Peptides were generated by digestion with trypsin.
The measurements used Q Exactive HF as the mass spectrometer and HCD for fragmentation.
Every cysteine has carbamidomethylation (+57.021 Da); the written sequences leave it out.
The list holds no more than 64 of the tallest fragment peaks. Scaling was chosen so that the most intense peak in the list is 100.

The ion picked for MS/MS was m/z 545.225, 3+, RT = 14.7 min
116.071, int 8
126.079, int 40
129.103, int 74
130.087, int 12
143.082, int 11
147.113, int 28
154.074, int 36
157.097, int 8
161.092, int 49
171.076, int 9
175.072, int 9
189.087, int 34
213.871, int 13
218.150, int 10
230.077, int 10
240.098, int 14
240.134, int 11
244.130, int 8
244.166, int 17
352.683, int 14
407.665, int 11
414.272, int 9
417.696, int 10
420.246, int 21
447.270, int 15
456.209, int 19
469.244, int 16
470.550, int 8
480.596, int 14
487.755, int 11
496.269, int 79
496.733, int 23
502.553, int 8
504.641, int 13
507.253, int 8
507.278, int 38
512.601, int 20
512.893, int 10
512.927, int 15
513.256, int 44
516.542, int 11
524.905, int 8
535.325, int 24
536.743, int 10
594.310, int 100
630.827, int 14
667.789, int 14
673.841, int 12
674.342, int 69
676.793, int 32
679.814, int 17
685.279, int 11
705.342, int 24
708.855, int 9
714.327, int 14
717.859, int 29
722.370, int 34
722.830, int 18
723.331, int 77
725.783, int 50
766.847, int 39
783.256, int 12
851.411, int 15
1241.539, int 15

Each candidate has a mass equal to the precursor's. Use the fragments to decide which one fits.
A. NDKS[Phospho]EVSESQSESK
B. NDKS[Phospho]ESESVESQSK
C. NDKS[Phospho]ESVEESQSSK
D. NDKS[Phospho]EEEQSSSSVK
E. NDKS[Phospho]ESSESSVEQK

D, sequence NDKS[Phospho]EEEQSSSSVK. Count the b and y ions that match: 2 for A, 2 for B, 3 for C, 8 for D and 2 for E.

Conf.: very strong, 99%
Peak identities:
129.103	y1-H2O
130.087	y1-NH3
147.113	y1
171.076	b3-NH3++
230.077	b2
352.683	y7-H2O++
407.665	b7-H3PO4++
417.696	y8-NH3++
420.246	y4
507.278	y5
594.310	y6
685.279	b6-H3PO4
705.342	y7-NH3
722.370	y7
783.256	b6
851.411	y8